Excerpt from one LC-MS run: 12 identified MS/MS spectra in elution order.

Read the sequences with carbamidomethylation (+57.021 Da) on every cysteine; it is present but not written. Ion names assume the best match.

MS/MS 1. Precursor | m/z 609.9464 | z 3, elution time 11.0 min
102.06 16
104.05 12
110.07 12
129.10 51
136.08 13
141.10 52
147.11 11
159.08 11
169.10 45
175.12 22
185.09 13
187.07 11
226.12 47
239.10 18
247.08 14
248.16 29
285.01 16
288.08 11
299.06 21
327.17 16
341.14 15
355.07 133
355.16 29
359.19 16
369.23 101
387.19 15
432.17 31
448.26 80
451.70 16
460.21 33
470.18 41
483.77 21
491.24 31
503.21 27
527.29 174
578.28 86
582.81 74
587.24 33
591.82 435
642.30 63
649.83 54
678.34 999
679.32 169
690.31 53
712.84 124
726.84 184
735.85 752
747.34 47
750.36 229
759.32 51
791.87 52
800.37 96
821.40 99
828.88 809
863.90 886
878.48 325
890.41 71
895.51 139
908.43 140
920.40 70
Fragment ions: 147.11 is y1 +K, 248.16 is y2 +T, 491.24 is y4 +NE, 578.28 is y5 +S, 679.32 is y6 +T, 750.36 is y7 +A, 821.40 is y8 +A, 908.43 is y9 +S, 247.08 is b2 +MD, 690.31 is b6, 920.40 is b8 +TE, 129.10 is y1-H2O, 359.19 is y3-H2O, 890.41 is y9-H2O, 451.70 is b8-H2O++, 102.06 is Imm-E, 104.05 is Imm-M
Best hit: MDDKTVTESAATSNETK - 90%

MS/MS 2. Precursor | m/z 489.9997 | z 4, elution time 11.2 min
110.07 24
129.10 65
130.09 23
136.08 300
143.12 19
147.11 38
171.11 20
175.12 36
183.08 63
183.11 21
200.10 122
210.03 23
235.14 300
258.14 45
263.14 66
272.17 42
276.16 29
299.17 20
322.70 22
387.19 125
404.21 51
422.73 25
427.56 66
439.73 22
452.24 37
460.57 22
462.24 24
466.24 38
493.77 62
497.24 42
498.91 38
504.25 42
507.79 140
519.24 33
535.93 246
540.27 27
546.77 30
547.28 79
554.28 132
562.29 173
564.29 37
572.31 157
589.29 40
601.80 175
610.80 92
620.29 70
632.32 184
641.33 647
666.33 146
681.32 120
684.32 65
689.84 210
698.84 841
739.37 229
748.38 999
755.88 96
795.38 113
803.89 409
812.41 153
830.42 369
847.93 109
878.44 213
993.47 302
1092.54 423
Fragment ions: 147.11 is y1 +K, 276.16 is y2 +E, 404.21 is y3 +Q, 519.24 is y4 +D, 620.29 is y5 +T, 830.42 is y7 +PL, 493.77 is y8++ +R, 562.29 is y9++ +H, 641.33 is y11++ +GT, 698.84 is y12++ +D, 466.24 is y12+++, 748.38 is y13++ +V, 812.41 is y14++ +Q, 847.93 is y15++ +A, 263.14 is b2 +YV, 462.24 is b4 +AQ, 564.29 is b10++, 129.10 is y1-H2O, 130.09 is y1-NH3, 258.14 is y2-H2O, 387.19 is y3-NH3, 632.32 is y11-H2O++, 689.84 is y12-H2O++, 739.37 is y13-H2O++, 803.89 is y14-NH3++, 235.14 is a2, 143.12 is internal-VA-CO, 171.11 is internal-VA, 200.10 is internal-AQ, 299.17 is internal-VAQ, 452.24 is internal-GTHR, 684.32 is internal-PLTDQE, 110.07 is Imm-H, 136.08 is Imm-Y
Best hit: YVAQVDGTHRPLTDQEK - 99%

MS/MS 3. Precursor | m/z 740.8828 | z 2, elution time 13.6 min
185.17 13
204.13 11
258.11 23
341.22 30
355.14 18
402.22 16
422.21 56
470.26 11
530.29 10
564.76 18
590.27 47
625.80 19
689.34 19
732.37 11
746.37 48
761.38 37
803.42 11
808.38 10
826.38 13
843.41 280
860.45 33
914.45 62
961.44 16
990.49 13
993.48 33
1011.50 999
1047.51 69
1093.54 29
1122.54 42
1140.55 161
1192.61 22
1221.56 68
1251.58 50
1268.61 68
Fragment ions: 590.27 is y5, 689.34 is y6 +V, 746.37 is y7 +G, 843.41 is y8 +P, 422.21 is y8++, 914.45 is y9 +A, 1011.50 is y10 +P, 1140.55 is y11 +E, 1268.61 is y12 +Q, 341.22 is b3 +LVQ, 470.26 is b4 +E, 826.38 is y8-NH3, 1122.54 is y11-H2O, 1251.58 is y12-NH3, 625.80 is y12-H2O++, 185.17 is a2, 732.37 is p-NH3++, 258.11 is internal-QE
Best hit: LVQEPAPGVSACPR - 99%

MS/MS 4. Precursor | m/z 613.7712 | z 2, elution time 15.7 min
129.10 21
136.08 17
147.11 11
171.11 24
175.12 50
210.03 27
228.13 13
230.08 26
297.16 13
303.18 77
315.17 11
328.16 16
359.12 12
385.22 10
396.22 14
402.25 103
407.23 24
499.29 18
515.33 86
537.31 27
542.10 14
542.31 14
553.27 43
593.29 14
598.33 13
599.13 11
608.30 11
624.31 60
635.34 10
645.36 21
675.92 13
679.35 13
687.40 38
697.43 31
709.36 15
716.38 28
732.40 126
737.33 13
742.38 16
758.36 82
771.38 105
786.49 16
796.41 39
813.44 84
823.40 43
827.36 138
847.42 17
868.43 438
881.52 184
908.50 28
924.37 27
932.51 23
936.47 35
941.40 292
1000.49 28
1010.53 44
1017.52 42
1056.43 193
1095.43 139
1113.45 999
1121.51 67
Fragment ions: 175.12 is y1 +R, 553.27 is y4 +YQS, 624.31 is y5 +A, 771.38 is y6 +F, 868.43 is y7 +P, 230.08 is b2 +ND, 359.12 is b3 +E, 136.08 is Imm-Y
Best hit: NDEPFAYQSR - 90%

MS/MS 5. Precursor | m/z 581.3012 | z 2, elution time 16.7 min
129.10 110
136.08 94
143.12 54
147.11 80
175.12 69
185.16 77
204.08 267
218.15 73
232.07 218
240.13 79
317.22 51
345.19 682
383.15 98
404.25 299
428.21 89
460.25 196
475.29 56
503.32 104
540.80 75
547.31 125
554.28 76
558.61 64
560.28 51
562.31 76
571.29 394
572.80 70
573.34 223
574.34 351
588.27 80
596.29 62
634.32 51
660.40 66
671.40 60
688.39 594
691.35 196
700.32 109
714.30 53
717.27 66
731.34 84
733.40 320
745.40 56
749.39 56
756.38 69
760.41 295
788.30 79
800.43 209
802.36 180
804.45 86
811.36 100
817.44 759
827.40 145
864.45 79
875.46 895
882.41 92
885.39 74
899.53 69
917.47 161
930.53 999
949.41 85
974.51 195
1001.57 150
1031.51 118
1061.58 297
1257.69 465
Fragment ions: 147.11 is y1 +K, 218.15 is y2 +A, 317.22 is y3 +V, 404.25 is y4 +S, 503.32 is y5 +V, 817.44 is y8 +ENA, 930.53 is y9 +L, 1001.57 is y10 +A, 232.07 is b2 +CA, 129.10 is y1-H2O, 204.08 is a2, 428.21 is internal-ALEN
Best hit: CALENAVSVAK - 99%

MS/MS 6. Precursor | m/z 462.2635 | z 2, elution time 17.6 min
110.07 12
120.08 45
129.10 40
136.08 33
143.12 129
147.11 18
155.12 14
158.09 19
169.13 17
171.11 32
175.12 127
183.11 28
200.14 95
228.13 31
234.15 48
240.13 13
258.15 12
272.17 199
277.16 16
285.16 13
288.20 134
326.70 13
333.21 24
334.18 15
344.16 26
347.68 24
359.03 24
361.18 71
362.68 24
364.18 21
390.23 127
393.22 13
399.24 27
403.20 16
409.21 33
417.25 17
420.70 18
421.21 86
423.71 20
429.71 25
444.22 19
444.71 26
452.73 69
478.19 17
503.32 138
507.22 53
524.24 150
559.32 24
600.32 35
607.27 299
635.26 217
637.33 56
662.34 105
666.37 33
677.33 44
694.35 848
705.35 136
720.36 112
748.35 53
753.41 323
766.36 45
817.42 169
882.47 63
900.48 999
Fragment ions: 147.11 is y1 +K, 234.15 is y2 +S, 333.21 is y3 +V, 390.23 is y4 +G, 503.32 is y5 +I, 753.41 is y7 +SY, 171.11 is b2 +GI, 258.15 is b3 +S, 421.21 is b4 +Y, 129.10 is y1-H2O, 240.13 is b3-H2O, 403.20 is b4-H2O, 143.12 is a2, 136.08 is Imm-Y
Best hit: GISYIGVSK - 99%
Likely interfering peptide: NLGLYGER/2 at m/z 461.24, with 175.12 is y1, 228.13 is b2, 285.16 is b3, 361.18 is y3, 524.24 is y4, 637.33 is y5, 694.35 is y6

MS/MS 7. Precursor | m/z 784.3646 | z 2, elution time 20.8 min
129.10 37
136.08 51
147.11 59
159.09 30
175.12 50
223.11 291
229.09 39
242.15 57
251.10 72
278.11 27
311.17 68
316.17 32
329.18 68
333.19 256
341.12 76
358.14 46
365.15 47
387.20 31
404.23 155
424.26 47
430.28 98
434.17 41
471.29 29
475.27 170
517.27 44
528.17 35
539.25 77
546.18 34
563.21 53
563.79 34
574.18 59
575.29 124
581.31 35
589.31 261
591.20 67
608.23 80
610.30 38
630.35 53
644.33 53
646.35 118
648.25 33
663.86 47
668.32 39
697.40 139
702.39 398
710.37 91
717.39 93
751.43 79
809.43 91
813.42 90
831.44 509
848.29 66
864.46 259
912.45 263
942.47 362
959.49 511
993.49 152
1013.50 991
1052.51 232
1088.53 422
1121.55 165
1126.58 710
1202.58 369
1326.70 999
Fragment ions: 147.11 is y1 +K, 333.19 is y2 +W, 404.23 is y3 +A, 475.27 is y4 +A, 589.31 is y5 +N, 702.39 is y6 +L, 831.44 is y7 +E, 959.49 is y8 +Q, 1088.53 is y9 +E, 1202.58 is y10 +N, 251.10 is b2 +SY, 365.15 is b3 +N, 608.23 is b5 +NE, 129.10 is y1-H2O, 316.17 is y2-NH3, 387.20 is y3-NH3, 813.42 is y7-H2O, 942.47 is y8-NH3, 591.20 is b5-NH3, 223.11 is a2, 229.09 is internal-NN, 278.11 is internal-YN, 358.14 is internal-NNE, 136.08 is Imm-Y, 159.09 is Imm-W
Best hit: SYNNEQELNAAWK selected as M+1 - 90%

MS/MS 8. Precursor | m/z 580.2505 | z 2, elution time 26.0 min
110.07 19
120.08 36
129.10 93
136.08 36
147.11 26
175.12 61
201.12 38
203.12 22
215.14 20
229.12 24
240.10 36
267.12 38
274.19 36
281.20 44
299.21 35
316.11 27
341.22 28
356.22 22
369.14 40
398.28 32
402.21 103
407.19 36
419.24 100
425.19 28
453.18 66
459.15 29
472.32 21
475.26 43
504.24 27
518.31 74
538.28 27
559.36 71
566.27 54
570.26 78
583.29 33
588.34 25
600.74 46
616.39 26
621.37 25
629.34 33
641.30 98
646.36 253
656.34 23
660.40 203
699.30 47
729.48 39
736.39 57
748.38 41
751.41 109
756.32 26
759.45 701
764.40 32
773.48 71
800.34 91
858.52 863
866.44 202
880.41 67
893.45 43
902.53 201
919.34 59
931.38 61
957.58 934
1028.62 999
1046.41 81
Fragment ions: 147.11 is y1 +K, 407.19 is y3 +ME, 570.26 is y4 +Y, 699.30 is y5 +E, 800.34 is y6 +T, 931.38 is y7 +M, 1046.41 is y8 +D, 229.12 is b2 +LD, 129.10 is y1-H2O, 201.12 is a2, 136.08 is Imm-Y
Best hit: LDMTEYMEK - 90%
Likely interfering peptide: KAVVIQVPFR/2 at m/z 578.86, with 175.12 is y1, 299.21 is b3, 398.28 is b4, 419.24 is y3, 518.31 is y4, 646.36 is y5, 759.45 is y6, 858.52 is y7, 957.58 is y8, 1028.62 is y9

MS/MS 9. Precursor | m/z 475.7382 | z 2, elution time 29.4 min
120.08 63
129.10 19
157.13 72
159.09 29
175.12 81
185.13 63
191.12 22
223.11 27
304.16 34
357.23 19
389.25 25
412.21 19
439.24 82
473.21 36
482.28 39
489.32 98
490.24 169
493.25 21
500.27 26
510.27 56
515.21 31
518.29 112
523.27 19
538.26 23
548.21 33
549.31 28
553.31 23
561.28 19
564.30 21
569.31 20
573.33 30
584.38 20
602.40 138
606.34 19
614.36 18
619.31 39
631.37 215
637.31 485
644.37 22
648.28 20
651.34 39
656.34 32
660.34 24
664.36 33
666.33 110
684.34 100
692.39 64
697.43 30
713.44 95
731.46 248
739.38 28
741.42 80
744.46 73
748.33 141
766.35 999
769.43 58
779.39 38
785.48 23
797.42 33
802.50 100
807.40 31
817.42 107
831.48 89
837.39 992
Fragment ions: 175.12 is y1 +R, 304.16 is y2 +E, 490.24 is y3 +W, 637.31 is y4 +F, 766.35 is y5 +E, 837.39 is y6 +A, 185.13 is b2 +LA, 473.21 is y3-NH3, 748.33 is y5-H2O, 157.13 is a2, 120.08 is Imm-F, 159.09 is Imm-W
Best hit: LAEFWER - 99%
Likely interfering peptide: RAPNASSILETLR/3 at m/z 476.60, with 389.25 is y3, 439.24 is b4, 510.27 is b5, 518.29 is y4, 631.37 is y5, 684.34 is b7, 744.46 is y6, 797.42 is b8

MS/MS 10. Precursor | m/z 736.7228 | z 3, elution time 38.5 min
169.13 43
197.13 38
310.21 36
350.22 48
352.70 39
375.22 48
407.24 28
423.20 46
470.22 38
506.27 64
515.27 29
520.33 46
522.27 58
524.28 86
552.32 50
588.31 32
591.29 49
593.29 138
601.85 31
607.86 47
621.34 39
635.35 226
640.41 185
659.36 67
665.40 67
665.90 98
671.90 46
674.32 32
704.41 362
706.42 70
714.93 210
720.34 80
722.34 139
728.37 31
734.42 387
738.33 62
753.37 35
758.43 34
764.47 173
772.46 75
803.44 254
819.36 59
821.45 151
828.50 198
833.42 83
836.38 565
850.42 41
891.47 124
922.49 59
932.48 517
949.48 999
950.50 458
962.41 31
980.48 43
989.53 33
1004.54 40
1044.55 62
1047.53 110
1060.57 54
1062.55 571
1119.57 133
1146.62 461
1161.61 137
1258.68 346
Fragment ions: 375.22 is y3 +VEK, 506.27 is y4 +M, 593.29 is y5 +S, 722.34 is y6 +E, 836.38 is y7 +N, 949.48 is y8 +L, 1062.55 is y9 +L, 1161.61 is y10 +V, 1258.68 is y11 +P, 350.22 is b3 +IVH, 407.24 is b4 +G, 520.33 is b5 +L, 635.35 is b6 +D, 734.42 is b7 +V, 821.45 is b8 +S, 950.50 is b9 +E, 524.28 is b10++ +P, 1146.62 is b11 +V, 819.36 is y7-NH3, 1044.55 is y9-H2O, 803.44 is b8-H2O, 932.48 is b9-H2O, 515.27 is b10-H2O++, 706.42 is a7, 169.13 is internal-PV-CO, 197.13 is internal-PV, 310.21 is internal-PVL, 423.20 is internal-HGLD
Best hit: IVHGLDVSEPVLLNESMVEK - 99%

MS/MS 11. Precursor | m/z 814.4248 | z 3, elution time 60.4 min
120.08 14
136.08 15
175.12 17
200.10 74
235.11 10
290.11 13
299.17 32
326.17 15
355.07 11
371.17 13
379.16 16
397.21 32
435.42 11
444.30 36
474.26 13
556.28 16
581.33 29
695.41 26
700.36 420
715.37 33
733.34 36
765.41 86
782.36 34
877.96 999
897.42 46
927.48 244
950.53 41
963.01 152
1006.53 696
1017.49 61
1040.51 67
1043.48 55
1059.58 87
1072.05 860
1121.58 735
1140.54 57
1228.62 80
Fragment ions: 175.12 is y1 +R, 444.30 is y3 +LR, 715.37 is y13++, 877.96 is y16++ +PEV, 927.48 is y17++ +V, 963.01 is y18++ +A, 1006.53 is y19++ +S, 1072.05 is y20++ +M, 1121.58 is y21++ +V, 200.10 is b2 +AQ, 299.17 is b3 +V, 1228.62 is y11-NH3, 290.11 is internal-MSA, 326.17 is internal-VPE, 397.21 is internal-AVPE
Best hit: AQVMSAVPEVAIALNAMGEDLRR - 90%

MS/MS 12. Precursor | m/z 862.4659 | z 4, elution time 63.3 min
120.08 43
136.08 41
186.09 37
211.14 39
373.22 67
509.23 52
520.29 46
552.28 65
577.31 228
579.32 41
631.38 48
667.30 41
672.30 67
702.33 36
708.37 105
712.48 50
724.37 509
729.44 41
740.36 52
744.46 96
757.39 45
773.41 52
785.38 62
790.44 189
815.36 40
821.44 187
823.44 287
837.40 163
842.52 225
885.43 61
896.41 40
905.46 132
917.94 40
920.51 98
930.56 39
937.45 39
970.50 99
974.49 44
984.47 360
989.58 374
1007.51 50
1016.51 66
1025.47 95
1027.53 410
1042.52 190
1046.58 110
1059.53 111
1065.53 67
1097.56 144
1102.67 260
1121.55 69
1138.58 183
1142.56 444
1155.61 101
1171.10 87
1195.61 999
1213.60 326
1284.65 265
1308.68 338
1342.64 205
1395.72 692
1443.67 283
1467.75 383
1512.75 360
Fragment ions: 790.44 is y7, 905.46 is y8 +D, 1042.52 is y9 +H, 1155.61 is y10 +I, 1284.65 is y11 +E, 1512.75 is y13 +EV, 1059.53 is y19++, 729.44 is b6, 842.52 is b7 +I, 989.58 is b8 +F, 1102.67 is b9 +L, 773.41 is y7-NH3, 1138.58 is y10-NH3, 120.08 is Imm-F, 136.08 is Imm-Y
Best hit: YNLKPIIFLINNGGYTIEVEIHDGPYNVIK - 90%

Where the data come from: The specimen is from Polytomella sp. SAG 198.80. The sample: strain: SAG 198.80; material: cells; medium: HBP medium with butyrate (1 gC/L); time: exponential growth phase. Enzyme: trypsin. Which instrument? Q Exactive HF.